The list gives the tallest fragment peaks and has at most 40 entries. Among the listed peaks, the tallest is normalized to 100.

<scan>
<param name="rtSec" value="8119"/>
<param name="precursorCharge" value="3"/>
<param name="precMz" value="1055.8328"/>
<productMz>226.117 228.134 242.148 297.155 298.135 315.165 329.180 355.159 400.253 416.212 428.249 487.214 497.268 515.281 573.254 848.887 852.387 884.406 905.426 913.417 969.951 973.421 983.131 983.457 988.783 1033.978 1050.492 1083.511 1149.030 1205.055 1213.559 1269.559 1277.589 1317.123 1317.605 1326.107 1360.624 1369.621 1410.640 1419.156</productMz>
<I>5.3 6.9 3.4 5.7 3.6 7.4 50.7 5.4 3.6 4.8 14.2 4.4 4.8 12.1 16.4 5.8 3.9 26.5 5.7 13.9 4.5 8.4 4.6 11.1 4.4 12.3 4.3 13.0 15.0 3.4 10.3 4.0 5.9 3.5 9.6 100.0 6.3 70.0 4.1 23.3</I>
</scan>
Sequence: SLQVSPQEMVQEIHQVLMDREDTC(+57.02)HR, probability 99%
Elemental formula: C130H213N41O45S3
Theoretical neutral mass: 3164.4801 Da
Mass error: -1.1 ppm
Matched intensity: 85%
Bond coverage: 13 of 25
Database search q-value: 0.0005
Cleavage: one end was not made by the enzyme
Residues whose order the peaks leave open: S1-Q3, H14-D19, R20-D22, T23-R26
Ion assignments: 1326.107 [y21++] | 1369.621 [y22++] | 329.180 [b3] | 1419.156 [y23++] | 573.254 [y4] | 1149.030 [y18++] | 428.249 [b4] | 1083.511 [y17++] | 1033.978 [y16++] | 515.281 [b5] | 983.457 [b9-NH3] | 1213.559 [y19++] | 1317.605 [y21-NH3++] | 973.421 [y7] | 315.165 [internal QVS] | 228.134 [internal QV] | 1360.624 [y22-H2O++] | 1277.589 [y20++] | 848.887 [y13++] | 905.426 [y14++] | 297.155 [internal QVS-H2O] | 355.159 [internal PQE] | 226.117 [internal PQ] | 497.268 [b5-H2O] | 969.951 [y15++] | 487.214 [y7++] | 1410.640 [y23-NH3++] | 400.253 [a4] | 242.148 [internal LQ]

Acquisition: Organisms in this study: Homo sapiens and Mus musculus. Enzyme: trypsin. These spectra were measured on Q Exactive.